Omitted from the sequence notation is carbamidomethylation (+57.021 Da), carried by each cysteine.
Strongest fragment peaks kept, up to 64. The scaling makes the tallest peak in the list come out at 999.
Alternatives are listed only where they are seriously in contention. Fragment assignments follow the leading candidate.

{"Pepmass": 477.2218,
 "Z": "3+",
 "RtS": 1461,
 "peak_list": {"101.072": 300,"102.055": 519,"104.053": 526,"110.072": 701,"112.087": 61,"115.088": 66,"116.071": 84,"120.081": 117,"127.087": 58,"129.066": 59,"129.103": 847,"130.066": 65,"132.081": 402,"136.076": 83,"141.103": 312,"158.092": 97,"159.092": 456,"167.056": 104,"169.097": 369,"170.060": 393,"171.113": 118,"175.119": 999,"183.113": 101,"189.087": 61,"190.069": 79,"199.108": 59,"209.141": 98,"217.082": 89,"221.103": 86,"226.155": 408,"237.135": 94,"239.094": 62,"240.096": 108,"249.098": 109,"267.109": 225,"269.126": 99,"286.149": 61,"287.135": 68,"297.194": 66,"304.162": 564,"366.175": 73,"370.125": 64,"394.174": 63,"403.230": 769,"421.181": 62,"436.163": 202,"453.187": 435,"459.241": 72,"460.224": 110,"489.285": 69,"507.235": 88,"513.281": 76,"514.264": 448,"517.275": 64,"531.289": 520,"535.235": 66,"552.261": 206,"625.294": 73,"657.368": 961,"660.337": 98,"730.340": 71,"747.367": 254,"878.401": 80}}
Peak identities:
y1+ 175.12
y2+ 304.16
y3+ 403.23
y4+ 531.29
y5+ 660.34
y6+ 747.37
y7+ 878.40
b3+ 453.19
b4+ 552.26
y1-NH3+ 158.09
y2-H2O+ 286.15
y2-NH3+ 287.14
y4-H2O+ 513.28
y4-NH3+ 514.26
y6-NH3+ 730.34
SE-CO internal 189.09
HV-CO internal 209.14
SE internal 217.08
HV internal 237.14
EH-H2O internal 249.10
EH internal 267.11
EHV internal 366.18
imm. Q 101.07
imm. E 102.06
imm. M 104.05
imm. H 110.07
imm. R-NH3 112.09
imm. W 159.09
Sequence: WEHVMSEQVER
Chance of being right: 99%
Mods: none; Elemental formula: C61H92N18O20S; Calculated mass: 1428.6456 Da; Cleavages seen: 8 of 10; Observed mass: 1428.644 Da; Stretches of unproven order: W1-H3

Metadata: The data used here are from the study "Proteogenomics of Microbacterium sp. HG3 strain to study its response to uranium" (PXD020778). Origin (species): Microbacterium sp. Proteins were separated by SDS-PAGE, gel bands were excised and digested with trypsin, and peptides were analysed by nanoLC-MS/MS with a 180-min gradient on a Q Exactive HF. The sample: strain: HG3. Digestion: trypsin. Instrument of acquisition: Q Exactive HF.